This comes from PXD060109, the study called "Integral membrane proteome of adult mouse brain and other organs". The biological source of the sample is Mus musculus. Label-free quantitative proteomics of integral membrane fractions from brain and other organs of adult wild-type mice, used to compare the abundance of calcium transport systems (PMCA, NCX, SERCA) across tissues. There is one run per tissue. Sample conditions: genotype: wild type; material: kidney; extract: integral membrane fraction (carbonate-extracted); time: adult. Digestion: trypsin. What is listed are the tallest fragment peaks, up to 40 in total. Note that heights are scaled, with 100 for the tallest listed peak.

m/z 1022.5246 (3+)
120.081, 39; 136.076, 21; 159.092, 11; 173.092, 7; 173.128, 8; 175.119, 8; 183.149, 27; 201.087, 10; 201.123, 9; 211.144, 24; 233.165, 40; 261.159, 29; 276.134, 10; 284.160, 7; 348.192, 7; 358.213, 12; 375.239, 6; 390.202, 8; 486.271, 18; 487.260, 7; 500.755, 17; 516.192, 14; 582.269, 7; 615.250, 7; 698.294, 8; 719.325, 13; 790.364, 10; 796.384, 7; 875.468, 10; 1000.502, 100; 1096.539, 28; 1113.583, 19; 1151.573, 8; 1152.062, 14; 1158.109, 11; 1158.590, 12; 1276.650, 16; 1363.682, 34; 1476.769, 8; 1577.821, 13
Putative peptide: TVFFWAPIMKWGLVC[+57.0215]AGLADMARPAEK, toss-up
Neutral mass: 3064.552 Da
Annotated peaks: 120.081 is immonium F, 159.092 is immonium W, 173.128 is a2, 201.123 is b2, 348.192 is b3, 1158.590 is y11, 1577.821 is b13